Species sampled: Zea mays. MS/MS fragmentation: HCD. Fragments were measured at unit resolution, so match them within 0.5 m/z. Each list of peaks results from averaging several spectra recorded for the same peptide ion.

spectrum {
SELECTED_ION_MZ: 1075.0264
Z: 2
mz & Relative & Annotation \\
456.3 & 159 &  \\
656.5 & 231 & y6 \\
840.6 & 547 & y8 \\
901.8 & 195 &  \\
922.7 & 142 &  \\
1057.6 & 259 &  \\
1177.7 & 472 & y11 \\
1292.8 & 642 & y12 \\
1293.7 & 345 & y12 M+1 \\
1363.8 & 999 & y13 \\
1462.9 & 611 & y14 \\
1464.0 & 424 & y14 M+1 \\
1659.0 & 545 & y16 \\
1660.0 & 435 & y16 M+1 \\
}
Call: ESNC[+57.0215]PVVADVTHALQQPAGR [fairly confident, 90%]
Molecular formula: C89H145N29O31S; Calculated monoisotopic mass: 2148.0382 Da; Bonds covered: 7 of 19